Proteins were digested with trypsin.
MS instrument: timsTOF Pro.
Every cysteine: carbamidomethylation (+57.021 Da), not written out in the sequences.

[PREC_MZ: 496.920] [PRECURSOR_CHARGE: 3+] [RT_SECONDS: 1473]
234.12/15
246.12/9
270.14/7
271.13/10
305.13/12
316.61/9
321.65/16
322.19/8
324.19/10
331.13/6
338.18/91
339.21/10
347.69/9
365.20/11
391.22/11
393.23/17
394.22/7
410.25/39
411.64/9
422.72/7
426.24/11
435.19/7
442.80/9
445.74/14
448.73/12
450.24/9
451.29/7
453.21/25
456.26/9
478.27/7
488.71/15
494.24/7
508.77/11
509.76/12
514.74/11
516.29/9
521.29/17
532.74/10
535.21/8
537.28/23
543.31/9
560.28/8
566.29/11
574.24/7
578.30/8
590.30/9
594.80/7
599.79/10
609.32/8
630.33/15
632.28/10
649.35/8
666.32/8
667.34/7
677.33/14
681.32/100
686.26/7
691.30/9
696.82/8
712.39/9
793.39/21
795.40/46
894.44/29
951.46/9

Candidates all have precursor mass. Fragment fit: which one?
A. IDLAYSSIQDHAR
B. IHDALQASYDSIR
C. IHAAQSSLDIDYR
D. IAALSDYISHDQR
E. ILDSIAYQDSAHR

Option C: IHAAQSSLDIDYR. Counting the matched b and y ions gives 0 for A, 0 for B, 7 for C, 1 for D and 0 for E.

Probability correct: 0.99
Fragment annotation: 681.32 y(5); 338.18 y(2); 453.21 y(3); 521.29 b(5); 393.23 b(4); 677.33 b(7)-H2O; 509.76 b(10)-H2O++; 566.29 y(4); 590.30 b(6)-H2O; 322.19 b(3)